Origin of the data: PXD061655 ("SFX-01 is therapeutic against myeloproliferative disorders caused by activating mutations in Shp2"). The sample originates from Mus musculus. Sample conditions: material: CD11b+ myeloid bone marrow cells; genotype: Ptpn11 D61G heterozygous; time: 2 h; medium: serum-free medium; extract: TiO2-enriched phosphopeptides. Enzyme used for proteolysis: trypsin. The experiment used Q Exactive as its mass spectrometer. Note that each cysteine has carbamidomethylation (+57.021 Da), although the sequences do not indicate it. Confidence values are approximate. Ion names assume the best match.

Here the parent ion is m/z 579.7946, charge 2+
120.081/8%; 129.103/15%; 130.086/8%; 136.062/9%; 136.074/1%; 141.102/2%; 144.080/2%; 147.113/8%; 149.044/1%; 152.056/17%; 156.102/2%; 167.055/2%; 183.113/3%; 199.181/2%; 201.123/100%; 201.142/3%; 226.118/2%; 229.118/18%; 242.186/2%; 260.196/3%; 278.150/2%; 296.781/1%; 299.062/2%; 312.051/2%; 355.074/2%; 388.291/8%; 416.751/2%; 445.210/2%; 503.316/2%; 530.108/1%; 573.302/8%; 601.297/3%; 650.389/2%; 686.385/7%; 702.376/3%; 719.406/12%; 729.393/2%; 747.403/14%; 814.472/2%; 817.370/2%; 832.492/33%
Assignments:
y1: 147.11
y2: 260.20
y3: 388.29
y4: 503.32
y5: 650.39
b2: 229.12
y1-18: 129.10
y1-17: 130.09
y2-18: 242.19
y6-98: 719.41
y7-98: 832.49
y7-98^2+: 416.75
a2: 201.12
F immonium: 120.08
Assignment: DILS[Phospho]FDKIK
Chance of being right: 99%
Theoretical neutral mass: 1157.5733 Da; Precursor mass error: +1.1 ppm; Bond coverage: 6 of 8; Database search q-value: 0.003; Protein: Scaffold attachment factor B2 (Safb2, Q80YR5); Protein positions: 652-660; Organism: Mus musculus; Neutral mass: 1157.575 Da